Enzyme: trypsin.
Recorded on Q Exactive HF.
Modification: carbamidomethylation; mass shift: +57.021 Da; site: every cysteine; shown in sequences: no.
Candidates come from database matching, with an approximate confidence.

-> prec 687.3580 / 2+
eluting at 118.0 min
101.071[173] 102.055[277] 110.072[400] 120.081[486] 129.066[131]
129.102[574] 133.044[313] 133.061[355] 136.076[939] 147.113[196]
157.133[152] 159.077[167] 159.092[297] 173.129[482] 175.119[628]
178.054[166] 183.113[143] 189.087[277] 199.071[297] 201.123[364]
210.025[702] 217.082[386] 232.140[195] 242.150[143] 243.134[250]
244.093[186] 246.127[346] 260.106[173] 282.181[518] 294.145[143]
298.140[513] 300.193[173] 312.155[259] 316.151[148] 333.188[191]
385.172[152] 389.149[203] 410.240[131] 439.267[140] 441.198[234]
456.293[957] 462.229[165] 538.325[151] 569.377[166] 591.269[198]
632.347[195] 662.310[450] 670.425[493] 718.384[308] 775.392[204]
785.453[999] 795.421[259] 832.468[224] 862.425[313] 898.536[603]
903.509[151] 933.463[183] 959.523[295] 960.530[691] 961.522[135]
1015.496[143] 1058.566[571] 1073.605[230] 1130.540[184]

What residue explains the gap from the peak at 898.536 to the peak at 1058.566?
Spacing 160.030 -> cysteine (C) with carbamidomethylation, residue mass 160.031.

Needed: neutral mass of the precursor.
1372.701 Da, i.e. (m/z − 1.00728) × 2.

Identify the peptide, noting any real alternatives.
  DTVCLDTLPALR 99%

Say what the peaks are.
| m/z | ion |
|---|---|
| 175.12 | y(1) |
| 456.29 | y(4) |
| 569.38 | y(5) |
| 670.43 | y(6) |
| 785.45 | y(7) |
| 898.54 | y(8) |
| 1058.57 | y(9) |
| 217.08 | b(2) |
| 316.15 | b(3) |
| 439.27 | y(4)-NH3 |
| 199.07 | b(2)-H2O |
| 298.14 | b(3)-H2O |
| 189.09 | a(2) |
| 282.18 | int(LPA) |
| 389.15 | int(CLD) |
| 133.04 | imm C(cam) |

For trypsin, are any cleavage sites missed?
Missed cleavages: none.

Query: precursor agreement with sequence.
Calc. m/z 687.3583, error -0.4 ppm.

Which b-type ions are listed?
b2 and b3.

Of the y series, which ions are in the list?
y1, y4, y5, y6, y7, y8 and y9.